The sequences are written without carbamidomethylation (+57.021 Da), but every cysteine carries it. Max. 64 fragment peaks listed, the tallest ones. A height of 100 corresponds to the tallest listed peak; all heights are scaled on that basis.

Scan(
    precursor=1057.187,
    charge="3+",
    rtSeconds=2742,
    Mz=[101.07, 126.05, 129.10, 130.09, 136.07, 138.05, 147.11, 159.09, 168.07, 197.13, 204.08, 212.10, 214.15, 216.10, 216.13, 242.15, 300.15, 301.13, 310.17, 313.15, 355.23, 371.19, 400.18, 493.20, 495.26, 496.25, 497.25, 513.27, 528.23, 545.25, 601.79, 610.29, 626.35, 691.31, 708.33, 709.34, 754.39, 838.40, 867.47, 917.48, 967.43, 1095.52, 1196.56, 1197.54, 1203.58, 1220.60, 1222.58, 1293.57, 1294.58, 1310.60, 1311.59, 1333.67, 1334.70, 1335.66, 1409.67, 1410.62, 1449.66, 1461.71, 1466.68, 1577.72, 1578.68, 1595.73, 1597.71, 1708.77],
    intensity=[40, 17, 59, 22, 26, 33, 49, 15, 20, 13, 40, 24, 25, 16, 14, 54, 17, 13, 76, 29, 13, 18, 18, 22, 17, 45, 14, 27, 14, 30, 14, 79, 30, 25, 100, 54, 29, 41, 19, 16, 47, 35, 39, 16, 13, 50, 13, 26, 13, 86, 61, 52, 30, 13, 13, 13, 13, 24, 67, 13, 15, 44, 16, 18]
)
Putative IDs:
  SKSNQYPNTSLIQIEGVNTQEEVNWYK [confident]
PTMs: none | Elemental formula: C139H213N37O48 | Theoretical neutral mass: 3168.5364 Da | Explained intensity: 75% | Backbone bonds with an ion: 17 of 26 | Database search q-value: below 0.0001 | Taxon: Arabidopsis thaliana | Order taken from the database: S1-K2, S3-Y6, P7-L11, E22-V23
Interpreted peaks:
101.07 imm. Q
129.10 y1-H2O
130.09 y1-NH3
136.07 imm. Y
147.11 y1
159.09 imm. W
212.10 internal-PN
214.15 internal-IQ-CO
216.10 internal-NT
216.13 b2
242.15 internal-IQ
300.15 internal-IEG
301.13 internal-NW
310.17 y2
313.15 internal-PNT
355.23 internal-LIQ
371.19 internal-QIE
400.18 b4-NH3
493.20 internal-SNQY
496.25 y3
513.27 internal-PNTSL
528.23 b5-NH3
545.25 b10-H2O^2
601.79 b11-H2O^2
610.29 y4
691.31 b6-NH3
708.33 b6
838.40 y6
967.43 y7
1095.52 y8
1196.56 y9
1203.58 b11-NH3
1220.60 b11
1222.58 b22-NH3^2
1293.57 y10-NH3
1310.60 y10
1333.67 b12
1409.67 y11
1449.66 y12-NH3
1461.71 b13
1466.68 y12
1577.72 y13-H2O
1578.68 y13-NH3
1595.73 y13

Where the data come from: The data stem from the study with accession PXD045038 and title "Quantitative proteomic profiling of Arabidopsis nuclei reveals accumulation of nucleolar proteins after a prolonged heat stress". Source species: Arabidopsis thaliana. The study asks how heat stress changes the nuclear proteome of Arabidopsis seedlings. Nuclei were isolated from 15-day-old Col-0 seedlings at 22 °C, after 37 °C for 4 h or 24 h, and after 24 h recovery at 22 °C, with three biological replicates each, and analysed by label-free quantification. Recorded for this sample: strain: Col-0; material: seedling nuclei; time: 15-day-old seedlings; medium: MS medium with 1% sucrose; extract: nuclear protein extract. enzyme=trypsin. Instrument used: Q Exactive Plus.